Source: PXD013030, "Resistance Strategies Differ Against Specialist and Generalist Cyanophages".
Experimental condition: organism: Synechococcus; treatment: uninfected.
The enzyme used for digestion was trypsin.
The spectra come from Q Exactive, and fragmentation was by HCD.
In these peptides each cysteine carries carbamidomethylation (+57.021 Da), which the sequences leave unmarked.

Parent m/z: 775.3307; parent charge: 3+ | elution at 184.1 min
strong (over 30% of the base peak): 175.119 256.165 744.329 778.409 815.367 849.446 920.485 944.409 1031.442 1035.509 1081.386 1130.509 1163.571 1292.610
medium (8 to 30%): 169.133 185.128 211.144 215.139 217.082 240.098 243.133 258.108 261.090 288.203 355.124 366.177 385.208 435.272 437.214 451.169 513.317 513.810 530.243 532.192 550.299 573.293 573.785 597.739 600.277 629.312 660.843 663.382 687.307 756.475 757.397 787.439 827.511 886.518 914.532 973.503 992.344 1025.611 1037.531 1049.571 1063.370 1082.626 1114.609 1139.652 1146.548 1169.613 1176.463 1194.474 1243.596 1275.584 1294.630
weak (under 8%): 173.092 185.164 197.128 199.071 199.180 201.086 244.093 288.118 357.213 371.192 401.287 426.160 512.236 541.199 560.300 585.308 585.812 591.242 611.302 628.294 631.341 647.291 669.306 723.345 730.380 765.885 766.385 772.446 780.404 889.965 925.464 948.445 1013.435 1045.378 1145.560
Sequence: METTQGDCSALVSEAGSYFDR
Est. probability: 99%
Mods: only the fixed ones; Elemental formula: C95H146N26O38S2; Monoisotopic mass: 2322.9733 Da; Measured neutral mass: 2322.970 Da; Order not shown by the fragments: M1-E2, T3-Q5, G6-A10, F19-D20
Peak identities:
* 175.12 = y1
* 437.21 = y3
* 600.28 = y4
* 687.31 = y5
* 744.33 = y6
* 815.37 = y7
* 944.41 = y8
* 1031.44 = y9
* 1130.51 = y10
* 1243.60 = y11
* 261.09 = b2
* 591.24 = b5
* 1081.39 = b10
* 1194.47 = b11
* 1013.44 = y9-H2O
* 992.34 = b9-H2O
* 1176.46 = b11-H2O
* 240.10 = internal-EAG-H2O
* 258.11 = internal-EAG
* 288.12 = internal-SEA
Probable second peptide in the scan: AALEQDAADLDFLR (2+, m/z 774.39): b3 256.17, y2 288.20, b4 385.21, y3 435.27, y4 550.30, b6 628.29, y5 663.38, y6 778.41, y7 849.45, y8 920.49, y9 1035.51, y10 1163.57, y11 1292.61